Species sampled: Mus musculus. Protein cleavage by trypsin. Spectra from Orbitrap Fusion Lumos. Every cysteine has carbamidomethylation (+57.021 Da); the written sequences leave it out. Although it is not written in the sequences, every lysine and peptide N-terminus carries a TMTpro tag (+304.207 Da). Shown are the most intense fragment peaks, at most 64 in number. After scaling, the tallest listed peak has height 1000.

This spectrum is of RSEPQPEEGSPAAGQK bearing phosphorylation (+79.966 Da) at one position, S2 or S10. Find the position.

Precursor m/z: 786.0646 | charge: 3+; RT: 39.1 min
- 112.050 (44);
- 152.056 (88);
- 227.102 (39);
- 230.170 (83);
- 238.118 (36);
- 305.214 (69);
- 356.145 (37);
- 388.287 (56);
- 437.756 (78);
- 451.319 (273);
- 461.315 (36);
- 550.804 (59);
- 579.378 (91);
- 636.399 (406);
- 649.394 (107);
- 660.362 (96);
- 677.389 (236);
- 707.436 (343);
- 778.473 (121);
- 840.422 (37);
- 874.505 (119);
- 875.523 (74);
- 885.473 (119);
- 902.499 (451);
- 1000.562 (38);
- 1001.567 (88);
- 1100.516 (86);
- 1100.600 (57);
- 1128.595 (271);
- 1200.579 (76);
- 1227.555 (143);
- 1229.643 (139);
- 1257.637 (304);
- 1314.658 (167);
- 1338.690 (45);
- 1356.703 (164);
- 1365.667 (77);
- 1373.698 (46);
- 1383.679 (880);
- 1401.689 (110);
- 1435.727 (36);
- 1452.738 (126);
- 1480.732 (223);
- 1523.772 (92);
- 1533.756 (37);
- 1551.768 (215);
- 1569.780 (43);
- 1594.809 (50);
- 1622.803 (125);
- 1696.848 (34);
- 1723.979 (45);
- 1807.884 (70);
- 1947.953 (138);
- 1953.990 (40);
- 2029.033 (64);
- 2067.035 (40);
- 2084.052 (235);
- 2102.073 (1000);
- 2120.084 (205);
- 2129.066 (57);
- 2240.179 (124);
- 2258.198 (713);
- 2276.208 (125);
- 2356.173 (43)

The observation of b5 at 902.499, b7 at 1128.595 and b8 at 1257.637 is consistent with S10 and inconsistent with S2. The modification sits at S10, so the peptide is RSEPQPEEGS(ph)PAAGQK.

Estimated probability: 0.99
Fragment matches: {"int(EP)": 227.102, "cleaved tag": 305.214, "int(PEE)": 356.145, "y1": 451.319, "b1": 461.315, "y2": 579.378, "y3": 636.399, "a3": 649.394, "b3-NH3": 660.362, "b3": 677.389, "y4": 707.436, "y5": 778.473, "b14-H3PO4^2": 840.422, "a5": 874.505, "y6": 875.523, "b5-NH3": 885.473, "b5": 902.499, "y8-H3PO4": 1001.567, "a7": 1100.600, "b7": 1128.595, "a8": 1229.643, "b8": 1257.637, "b9": 1314.658, "y11-H3PO4": 1356.703, "b10-H3PO4": 1383.679, "b11-H3PO4": 1480.732, "b12-H3PO4": 1551.768, "b13-H3PO4": 1622.803, "b15-H3PO4": 1807.884, "prec": 2356.173}